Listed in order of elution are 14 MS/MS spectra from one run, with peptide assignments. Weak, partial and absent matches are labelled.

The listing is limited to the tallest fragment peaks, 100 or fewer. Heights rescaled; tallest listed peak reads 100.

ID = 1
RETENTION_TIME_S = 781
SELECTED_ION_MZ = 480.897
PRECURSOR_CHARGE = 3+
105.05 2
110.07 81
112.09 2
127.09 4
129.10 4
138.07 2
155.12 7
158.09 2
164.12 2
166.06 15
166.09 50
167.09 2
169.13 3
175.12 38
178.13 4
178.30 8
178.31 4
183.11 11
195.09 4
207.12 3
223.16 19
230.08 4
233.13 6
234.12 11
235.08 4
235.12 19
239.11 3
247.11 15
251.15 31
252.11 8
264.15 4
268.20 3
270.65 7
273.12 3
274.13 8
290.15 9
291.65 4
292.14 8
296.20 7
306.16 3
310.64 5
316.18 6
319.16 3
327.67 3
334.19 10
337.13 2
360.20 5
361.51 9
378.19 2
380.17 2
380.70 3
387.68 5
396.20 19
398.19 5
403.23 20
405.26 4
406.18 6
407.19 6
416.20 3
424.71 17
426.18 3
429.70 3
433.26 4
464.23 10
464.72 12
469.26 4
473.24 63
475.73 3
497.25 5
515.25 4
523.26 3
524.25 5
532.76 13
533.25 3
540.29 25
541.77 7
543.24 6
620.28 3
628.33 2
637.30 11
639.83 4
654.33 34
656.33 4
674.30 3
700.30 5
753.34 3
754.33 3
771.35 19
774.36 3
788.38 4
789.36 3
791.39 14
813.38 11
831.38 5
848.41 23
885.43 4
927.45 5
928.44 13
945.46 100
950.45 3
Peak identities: no ion series assigned
Ranking: none found

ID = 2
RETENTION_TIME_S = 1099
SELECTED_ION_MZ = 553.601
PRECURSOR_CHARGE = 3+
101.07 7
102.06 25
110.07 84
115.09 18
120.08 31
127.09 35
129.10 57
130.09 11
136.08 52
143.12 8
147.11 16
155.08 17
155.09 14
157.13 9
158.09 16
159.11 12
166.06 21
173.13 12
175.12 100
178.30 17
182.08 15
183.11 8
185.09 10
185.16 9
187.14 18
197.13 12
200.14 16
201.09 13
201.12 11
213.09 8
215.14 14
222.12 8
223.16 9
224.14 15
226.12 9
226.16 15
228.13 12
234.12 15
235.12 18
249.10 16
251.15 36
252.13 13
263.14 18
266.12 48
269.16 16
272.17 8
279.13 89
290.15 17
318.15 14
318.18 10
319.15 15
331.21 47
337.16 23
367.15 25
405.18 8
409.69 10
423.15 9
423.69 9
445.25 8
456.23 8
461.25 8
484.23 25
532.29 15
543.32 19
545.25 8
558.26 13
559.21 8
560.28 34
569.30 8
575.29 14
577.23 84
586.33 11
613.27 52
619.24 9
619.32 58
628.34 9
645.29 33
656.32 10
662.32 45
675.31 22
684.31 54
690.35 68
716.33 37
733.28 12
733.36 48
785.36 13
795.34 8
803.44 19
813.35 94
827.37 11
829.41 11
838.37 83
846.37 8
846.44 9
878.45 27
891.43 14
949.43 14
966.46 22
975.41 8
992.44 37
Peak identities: no ion series assigned
Ranking: no reliable match

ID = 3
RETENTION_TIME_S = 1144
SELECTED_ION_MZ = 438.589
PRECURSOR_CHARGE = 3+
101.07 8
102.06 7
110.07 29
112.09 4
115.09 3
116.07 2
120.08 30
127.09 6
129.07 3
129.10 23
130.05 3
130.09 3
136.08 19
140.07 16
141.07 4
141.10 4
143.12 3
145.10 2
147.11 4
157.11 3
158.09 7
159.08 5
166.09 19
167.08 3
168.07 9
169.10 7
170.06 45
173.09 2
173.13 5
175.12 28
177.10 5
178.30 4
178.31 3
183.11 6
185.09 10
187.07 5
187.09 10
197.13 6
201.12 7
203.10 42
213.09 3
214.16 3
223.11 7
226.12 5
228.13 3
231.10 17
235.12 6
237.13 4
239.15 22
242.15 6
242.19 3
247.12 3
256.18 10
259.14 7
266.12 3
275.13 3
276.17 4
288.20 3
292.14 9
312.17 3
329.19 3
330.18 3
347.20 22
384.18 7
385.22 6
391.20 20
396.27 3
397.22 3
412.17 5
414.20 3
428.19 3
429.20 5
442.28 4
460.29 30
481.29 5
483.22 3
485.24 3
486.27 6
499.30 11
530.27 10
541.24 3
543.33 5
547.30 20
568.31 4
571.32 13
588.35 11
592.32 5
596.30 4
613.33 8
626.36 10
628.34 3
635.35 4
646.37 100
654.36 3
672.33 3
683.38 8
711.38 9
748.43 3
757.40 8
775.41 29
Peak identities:
175.12,y1
276.17,y2
347.20,y3
460.29,y4
588.35,y5
242.19,b2
613.33,b6
157.11,y1-H2O
158.09,y1-NH3
259.14,y2-NH3
329.19,y3-H2O
330.18,y3-NH3
442.28,y4-H2O
571.32,y5-NH3
592.32,y11-NH3++
596.30,b6-NH3
101.07,imm Q
112.09,imm R-NH3
Ranking:
1. LKADANLQIATR (confident)
Protein match: Thrombospondin-like N-terminal domain-containing protein (O3P69_007548, A0AAW0V070)
Organism: Scylla paramamosain

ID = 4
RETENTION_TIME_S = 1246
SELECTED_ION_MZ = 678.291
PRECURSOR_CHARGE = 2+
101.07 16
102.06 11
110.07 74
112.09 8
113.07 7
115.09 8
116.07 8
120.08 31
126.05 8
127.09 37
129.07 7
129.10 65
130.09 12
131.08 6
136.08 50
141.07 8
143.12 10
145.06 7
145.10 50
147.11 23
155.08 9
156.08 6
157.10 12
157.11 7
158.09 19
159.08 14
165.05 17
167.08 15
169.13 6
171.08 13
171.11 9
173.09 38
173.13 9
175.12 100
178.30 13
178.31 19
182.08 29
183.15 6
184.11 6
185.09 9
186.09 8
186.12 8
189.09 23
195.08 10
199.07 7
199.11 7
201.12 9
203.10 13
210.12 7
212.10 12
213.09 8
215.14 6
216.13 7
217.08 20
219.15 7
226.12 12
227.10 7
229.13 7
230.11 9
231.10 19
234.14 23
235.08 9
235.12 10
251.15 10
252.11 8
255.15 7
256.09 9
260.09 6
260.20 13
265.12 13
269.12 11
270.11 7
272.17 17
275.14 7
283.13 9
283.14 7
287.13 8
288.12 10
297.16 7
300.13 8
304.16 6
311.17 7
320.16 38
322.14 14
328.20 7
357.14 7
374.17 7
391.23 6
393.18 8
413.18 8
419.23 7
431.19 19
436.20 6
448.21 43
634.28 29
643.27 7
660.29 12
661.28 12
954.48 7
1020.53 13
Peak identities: no ion series assigned
Ranking: no peptide assigned

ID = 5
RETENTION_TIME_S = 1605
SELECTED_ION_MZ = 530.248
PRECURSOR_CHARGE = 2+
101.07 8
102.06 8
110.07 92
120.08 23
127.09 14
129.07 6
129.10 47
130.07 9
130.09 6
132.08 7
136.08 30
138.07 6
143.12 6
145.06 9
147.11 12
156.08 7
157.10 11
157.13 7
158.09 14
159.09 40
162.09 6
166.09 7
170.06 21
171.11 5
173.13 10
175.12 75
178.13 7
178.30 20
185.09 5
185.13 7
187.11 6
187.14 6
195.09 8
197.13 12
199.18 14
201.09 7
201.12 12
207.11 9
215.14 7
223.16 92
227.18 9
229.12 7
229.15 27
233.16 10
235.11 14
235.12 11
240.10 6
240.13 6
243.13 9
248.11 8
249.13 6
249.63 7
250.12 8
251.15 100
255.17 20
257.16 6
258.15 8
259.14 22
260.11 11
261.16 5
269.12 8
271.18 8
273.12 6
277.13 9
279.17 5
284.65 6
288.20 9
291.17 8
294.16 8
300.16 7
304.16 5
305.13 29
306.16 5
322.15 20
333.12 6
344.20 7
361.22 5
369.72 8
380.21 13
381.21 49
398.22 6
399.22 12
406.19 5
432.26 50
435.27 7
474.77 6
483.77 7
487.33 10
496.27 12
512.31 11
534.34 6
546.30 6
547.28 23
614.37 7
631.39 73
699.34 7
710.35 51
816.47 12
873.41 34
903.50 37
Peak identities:
175.12,y1
361.22,y3
432.26,y4
547.28,y5
710.35,y6
873.41,y7
158.09,y1-NH3
257.16,y2-NH3
344.20,y3-NH3
322.15,a2
240.13,int(ASV-H2O)
258.15,int(ASV)
136.08,imm Y
159.09,imm W
Ranking:
1. WYYDASVR (confident)
Protein match: Papilin (O3P69_006372, A0AAW0U5C0)
Organism: Scylla paramamosain

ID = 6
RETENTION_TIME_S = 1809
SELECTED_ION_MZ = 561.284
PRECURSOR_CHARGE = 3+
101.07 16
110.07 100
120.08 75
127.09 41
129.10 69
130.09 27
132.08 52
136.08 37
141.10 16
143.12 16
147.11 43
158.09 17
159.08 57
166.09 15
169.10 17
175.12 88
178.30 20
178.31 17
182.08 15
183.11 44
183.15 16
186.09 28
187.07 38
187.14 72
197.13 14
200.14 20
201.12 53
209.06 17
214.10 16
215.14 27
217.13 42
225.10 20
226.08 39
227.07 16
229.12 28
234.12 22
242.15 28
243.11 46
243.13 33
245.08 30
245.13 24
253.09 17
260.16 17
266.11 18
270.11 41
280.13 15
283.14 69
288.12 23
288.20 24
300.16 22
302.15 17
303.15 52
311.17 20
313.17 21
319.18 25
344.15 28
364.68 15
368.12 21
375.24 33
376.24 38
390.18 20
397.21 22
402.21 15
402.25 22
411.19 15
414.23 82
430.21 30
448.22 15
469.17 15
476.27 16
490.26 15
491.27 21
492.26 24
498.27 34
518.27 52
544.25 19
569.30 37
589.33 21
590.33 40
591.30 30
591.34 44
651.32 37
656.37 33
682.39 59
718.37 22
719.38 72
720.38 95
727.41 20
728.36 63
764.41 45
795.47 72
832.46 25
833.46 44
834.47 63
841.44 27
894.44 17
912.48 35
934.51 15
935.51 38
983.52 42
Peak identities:
147.11,y1
476.27,y4
591.30,y5
728.36,y6
364.68,y6++
841.44,y7
912.48,y8
983.52,y9
492.26,y9++
720.38,y13++
243.11,b2
129.10,y1-H2O
130.09,y1-NH3
225.10,b2-H2O
226.08,b2-NH3
101.07,imm Q
110.07,imm H
Ranking:
1. NQVEDIAALHDDTLK (confident)
Protein match: Laminin subunit gamma-1 (O3P69_006102, A0AAW0U5X4)
Organism: Scylla paramamosain
Probably co-isolated: DATLEVDSIR (2+, m/z 559.79): y1 175.12, b2 187.07, b3 288.12, y2 288.20, y3 375.24, y4 490.26, y5 589.33, y6 718.37

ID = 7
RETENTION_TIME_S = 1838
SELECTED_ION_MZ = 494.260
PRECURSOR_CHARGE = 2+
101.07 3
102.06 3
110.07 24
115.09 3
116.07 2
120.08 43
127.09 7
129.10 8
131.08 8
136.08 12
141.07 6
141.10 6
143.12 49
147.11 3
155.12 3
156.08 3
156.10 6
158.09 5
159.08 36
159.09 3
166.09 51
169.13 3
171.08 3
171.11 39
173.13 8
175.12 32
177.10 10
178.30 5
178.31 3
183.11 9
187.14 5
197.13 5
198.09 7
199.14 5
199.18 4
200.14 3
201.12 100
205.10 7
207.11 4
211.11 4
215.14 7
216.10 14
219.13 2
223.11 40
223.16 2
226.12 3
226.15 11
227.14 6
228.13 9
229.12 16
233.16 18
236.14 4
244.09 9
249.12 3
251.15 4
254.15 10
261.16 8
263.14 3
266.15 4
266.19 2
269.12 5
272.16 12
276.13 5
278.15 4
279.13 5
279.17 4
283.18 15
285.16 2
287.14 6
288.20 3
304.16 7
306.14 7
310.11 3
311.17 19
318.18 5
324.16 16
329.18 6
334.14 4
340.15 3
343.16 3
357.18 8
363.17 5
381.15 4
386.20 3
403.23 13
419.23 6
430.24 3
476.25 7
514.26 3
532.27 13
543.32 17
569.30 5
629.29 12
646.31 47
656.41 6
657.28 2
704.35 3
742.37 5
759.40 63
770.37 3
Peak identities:
175.12,y1
304.16,y2
403.23,y3
532.27,y4
646.31,y5
759.40,y6
229.12,b2
158.09,y1-NH3
287.14,y2-NH3
386.20,y3-NH3
514.26,y4-H2O
629.29,y5-NH3
742.37,y6-NH3
211.11,b2-H2O
201.12,a2
343.16,int(NEV)
357.18,int(LNE)
102.06,imm E
Ranking:
1. DILNEVER (probable)

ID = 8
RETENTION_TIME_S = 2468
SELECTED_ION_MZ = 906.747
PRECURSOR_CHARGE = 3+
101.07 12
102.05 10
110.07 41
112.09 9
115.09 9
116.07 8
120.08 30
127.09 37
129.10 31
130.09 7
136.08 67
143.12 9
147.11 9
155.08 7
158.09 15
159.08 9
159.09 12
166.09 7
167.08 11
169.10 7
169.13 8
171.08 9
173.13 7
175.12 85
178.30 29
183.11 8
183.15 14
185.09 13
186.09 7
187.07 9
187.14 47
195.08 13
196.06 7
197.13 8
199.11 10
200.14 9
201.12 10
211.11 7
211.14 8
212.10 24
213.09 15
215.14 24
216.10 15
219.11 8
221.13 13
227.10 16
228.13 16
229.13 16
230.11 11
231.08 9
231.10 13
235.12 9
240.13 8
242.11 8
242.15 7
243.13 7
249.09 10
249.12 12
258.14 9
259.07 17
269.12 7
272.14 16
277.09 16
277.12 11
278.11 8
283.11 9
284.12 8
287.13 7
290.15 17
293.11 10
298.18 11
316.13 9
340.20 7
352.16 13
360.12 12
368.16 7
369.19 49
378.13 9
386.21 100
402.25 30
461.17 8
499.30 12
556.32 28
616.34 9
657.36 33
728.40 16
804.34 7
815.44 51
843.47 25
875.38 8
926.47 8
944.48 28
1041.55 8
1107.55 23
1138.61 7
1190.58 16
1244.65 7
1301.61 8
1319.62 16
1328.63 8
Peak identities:
175.12,y1
386.21,y3
499.30,y4
556.32,y5
657.36,y6
728.40,y7
815.44,y8
944.48,y9
1107.55,y10
215.14,b2
158.09,y1-NH3
272.14,y2-NH3
369.19,y3-NH3
926.47,y9-H2O
1190.58,y11-CH4SO
1319.62,y12-CH4SO
197.13,b2-H2O
298.18,b3-H2O
804.34,b7-H2O
875.38,b8-H2O
187.14,a2
212.10,int(ATG-H2O)
230.11,int(ATG)
269.12,int(ASQ-H2O)
287.13,int(ASQ)
360.12,int(TEM(ox)-H2O)
378.13,int(TEM(ox))
101.07,imm Q
102.05,imm E
112.09,imm R-NH3
136.08,imm Y
Ranking:
1. TLTEM(ox)TEASQNLEM(ox)YESATGIPNR (probable)
Protein match: Cryptocyanin (O3P69_003807, A0AAW0UDJ7)
Organism: Scylla paramamosain

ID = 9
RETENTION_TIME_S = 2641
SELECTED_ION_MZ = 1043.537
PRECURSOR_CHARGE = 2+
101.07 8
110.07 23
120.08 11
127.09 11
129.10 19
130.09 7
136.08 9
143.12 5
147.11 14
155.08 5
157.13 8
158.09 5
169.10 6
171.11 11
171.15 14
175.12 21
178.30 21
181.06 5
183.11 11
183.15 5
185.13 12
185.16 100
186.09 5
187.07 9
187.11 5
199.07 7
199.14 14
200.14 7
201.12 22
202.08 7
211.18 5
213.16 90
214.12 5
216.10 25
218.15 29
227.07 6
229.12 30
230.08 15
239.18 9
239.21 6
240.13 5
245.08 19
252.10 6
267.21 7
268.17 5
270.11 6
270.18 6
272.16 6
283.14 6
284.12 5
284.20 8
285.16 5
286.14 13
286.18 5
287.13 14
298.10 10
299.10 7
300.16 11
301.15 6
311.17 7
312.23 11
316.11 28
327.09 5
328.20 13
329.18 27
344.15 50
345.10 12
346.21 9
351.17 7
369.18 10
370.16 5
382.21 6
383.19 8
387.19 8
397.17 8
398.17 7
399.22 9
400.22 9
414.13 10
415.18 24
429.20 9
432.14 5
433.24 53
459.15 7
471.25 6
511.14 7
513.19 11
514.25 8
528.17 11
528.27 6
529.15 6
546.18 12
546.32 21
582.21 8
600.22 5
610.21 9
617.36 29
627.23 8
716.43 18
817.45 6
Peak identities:
147.11,y1
218.15,y2
346.21,y3
433.24,y4
546.32,y5
617.36,y6
716.43,y7
213.16,b2
312.23,b3
129.10,y1-H2O
130.09,y1-NH3
200.14,y2-H2O
201.12,y2-NH3
328.20,y3-H2O
329.18,y3-NH3
185.16,a2
268.17,int(SVV-H2O)
270.18,int(VVA)
272.16,int(ALS)
283.14,int(NSV-H2O)
284.20,int(VAL)
285.16,int(AVN)
286.14,int(DAV)
286.18,int(SVV)
287.13,int(SQA)
298.10,int(EDA-H2O)
301.15,int(NSV)
316.11,int(EDA)
344.15,int(VED)
345.10,int(NDD)
400.22,int(NSVV)
415.18,int(VEDA)
432.14,int(DDNS)
459.15,int(NDDN)
101.07,imm Q
Ranking:
1. LVVEDAVNDDNSVVALSQAK (probable)
Protein match: vesicle-fusing ATPase (O3P69_012984, A0AAW0TRK6)
Organism: Scylla paramamosain

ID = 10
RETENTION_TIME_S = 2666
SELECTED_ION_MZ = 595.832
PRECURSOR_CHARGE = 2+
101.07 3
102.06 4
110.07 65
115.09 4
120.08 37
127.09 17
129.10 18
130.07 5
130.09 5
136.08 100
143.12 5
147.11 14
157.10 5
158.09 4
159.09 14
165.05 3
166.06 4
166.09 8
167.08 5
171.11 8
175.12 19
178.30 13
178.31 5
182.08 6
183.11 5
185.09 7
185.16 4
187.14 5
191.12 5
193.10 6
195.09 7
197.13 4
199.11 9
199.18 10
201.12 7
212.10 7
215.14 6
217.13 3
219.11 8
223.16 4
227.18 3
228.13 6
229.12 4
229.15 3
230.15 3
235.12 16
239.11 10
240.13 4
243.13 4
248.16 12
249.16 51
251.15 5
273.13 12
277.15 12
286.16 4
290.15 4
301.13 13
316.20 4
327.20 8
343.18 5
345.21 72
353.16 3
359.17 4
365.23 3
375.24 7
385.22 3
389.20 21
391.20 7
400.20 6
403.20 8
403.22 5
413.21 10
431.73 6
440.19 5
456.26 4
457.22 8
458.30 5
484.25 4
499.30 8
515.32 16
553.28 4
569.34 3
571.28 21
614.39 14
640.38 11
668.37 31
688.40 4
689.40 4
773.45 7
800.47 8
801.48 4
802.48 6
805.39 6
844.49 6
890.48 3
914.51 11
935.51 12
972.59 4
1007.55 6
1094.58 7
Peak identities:
147.11,y1
248.16,y2
345.21,y3
458.30,y4
515.32,y5
614.39,y6
800.47,y7
914.51,y8
277.15,b2
391.20,b3
129.10,y1-H2O
130.09,y1-NH3
230.15,y2-H2O
327.20,y3-H2O
249.16,a2
343.18,int(WVG)
400.20,int(NWV)
456.26,int(WVGL)
457.22,int(NWVG)
136.08,imm Y
159.09,imm W
Ranking:
1. YLNWVGLPTK (confident)
Protein match: 6-phosphofructo-2-kinase domain-containing protein (O3P69_005361, A0AAW0U850)
Organism: Scylla paramamosain

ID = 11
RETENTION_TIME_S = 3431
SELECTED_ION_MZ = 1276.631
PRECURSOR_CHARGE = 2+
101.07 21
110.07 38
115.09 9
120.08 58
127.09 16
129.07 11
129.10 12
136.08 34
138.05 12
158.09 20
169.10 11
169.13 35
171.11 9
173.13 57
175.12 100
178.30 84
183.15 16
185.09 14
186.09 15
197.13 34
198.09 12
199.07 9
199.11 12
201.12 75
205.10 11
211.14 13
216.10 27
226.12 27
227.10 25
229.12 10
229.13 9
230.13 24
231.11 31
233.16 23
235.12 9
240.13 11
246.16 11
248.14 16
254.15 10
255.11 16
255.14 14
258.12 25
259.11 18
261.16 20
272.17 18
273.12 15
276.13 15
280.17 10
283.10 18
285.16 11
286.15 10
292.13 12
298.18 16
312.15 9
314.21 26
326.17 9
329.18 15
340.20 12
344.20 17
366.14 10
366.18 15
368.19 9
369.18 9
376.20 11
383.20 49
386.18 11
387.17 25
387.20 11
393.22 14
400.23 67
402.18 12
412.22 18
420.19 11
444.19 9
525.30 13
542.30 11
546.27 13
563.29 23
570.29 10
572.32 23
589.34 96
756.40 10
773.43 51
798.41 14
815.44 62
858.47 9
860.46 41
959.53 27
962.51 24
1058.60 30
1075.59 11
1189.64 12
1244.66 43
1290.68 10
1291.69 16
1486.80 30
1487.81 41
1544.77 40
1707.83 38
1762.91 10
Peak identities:
175.12,y1
246.16,y2
393.22,y3
589.34,y5
815.44,y7
962.51,y8
1075.59,y9
1189.64,y10
1290.68,y11
1486.80,y13
276.13,b2
158.09,y1-NH3
229.13,y2-NH3
572.32,y5-NH3
798.41,y7-NH3
258.12,b2-H2O
259.11,b2-NH3
386.18,b3-H2O
387.17,b3-NH3
444.19,b4-NH3
101.07,a1
248.14,a2
376.20,a3
255.11,int(GNT-H2O)
273.12,int(GNT)
280.17,int(TPV-H2O)
298.18,int(TPV)
326.17,int(EPV)
329.18,int(TNL)
344.20,int(PVF)
412.22,int(PVTN)
525.30,int(PVTNL)
570.29,int(PEPVF)
120.08,imm F
1291.69,y11 13C
1487.81,y13 13C
Ranking:
1. QFQGNTDSSTPVTNLFPEPVFAR (probable)

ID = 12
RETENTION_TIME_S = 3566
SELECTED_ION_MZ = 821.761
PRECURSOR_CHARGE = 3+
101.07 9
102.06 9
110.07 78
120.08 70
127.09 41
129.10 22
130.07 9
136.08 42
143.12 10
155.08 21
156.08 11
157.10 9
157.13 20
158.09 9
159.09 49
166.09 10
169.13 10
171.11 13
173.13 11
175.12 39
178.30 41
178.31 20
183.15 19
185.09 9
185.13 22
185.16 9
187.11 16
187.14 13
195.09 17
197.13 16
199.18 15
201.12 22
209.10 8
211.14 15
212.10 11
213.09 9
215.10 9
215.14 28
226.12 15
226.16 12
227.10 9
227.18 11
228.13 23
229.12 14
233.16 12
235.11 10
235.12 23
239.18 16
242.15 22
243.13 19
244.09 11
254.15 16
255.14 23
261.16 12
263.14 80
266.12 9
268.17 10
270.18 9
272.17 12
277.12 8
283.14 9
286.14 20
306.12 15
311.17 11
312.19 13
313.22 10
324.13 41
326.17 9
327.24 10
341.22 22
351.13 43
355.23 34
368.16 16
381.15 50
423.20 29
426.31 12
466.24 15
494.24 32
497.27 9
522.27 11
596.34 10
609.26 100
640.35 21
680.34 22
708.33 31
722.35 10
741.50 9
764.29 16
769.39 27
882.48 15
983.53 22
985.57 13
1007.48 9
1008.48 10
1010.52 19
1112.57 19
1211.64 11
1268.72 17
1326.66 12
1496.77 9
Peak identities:
175.12,y1
640.35,y6
769.39,y7
882.48,y8
983.53,y9
1112.57,y10
1211.64,y11
1326.66,y12
1496.77,y14
243.13,b2
158.09,y1-NH3
102.06,a1
215.14,a2
312.19,a3
110.07,imm H
Ranking:
1. ELPGVGSVVEGLDVETLESALGHR (probable)
Protein match: Signal recognition particle subunit SRP72 (O3P69_008856, A0AAW0TQE7)
Organism: Scylla paramamosain

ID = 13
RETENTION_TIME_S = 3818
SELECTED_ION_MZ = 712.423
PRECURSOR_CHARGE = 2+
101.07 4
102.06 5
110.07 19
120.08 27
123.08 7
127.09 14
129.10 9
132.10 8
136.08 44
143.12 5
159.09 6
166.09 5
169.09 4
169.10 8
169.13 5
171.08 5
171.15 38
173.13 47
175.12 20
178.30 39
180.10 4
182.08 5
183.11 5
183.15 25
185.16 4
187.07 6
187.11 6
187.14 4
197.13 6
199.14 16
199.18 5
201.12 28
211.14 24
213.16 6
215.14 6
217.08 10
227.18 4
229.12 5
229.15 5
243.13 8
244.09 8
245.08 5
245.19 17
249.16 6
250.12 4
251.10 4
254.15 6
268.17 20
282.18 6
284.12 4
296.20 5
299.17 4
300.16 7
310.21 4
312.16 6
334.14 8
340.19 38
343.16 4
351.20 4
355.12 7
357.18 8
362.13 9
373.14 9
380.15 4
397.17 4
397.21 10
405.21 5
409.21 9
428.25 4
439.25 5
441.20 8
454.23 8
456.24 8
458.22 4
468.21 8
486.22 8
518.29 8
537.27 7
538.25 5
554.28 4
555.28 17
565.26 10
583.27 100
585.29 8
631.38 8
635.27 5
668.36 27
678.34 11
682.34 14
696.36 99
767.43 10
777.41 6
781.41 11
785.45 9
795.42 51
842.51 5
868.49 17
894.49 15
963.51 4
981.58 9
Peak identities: no ion series assigned
Ranking: unknown

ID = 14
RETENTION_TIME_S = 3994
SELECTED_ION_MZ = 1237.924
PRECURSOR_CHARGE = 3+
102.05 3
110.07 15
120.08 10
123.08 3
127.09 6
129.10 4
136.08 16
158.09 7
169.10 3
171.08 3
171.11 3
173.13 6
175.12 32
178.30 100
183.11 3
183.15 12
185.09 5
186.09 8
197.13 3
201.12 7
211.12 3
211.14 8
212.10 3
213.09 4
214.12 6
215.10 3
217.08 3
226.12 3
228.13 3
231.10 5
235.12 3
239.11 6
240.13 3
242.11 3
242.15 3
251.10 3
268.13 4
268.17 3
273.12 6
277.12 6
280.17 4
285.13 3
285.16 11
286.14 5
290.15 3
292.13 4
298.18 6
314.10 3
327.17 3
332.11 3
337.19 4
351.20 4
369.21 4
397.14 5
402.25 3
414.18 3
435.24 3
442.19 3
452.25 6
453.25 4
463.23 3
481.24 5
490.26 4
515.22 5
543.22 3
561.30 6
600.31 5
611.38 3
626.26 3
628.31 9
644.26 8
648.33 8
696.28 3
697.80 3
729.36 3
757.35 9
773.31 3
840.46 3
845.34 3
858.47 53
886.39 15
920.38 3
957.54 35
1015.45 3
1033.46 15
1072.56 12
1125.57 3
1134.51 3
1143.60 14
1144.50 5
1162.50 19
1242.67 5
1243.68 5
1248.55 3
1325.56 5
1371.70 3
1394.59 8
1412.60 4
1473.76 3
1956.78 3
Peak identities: no ion series assigned
Ranking: unknown

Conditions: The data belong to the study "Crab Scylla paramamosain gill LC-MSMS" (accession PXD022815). The sample derives from Scylla paramamosain. Gill proteins extracted with 8 M urea and sonication, cleaned up, separated by SDS-PAGE in five fractions, in-gel trypsin digestion, fractions pooled; C18 nanoLC with 194 min gradient on Orbitrap Fusion Lumos, DDA HCD; MaxQuant LFQ. The proteins underwent trypsin digestion. Instrument used: Orbitrap Fusion Lumos. Fragmentation used: HCD.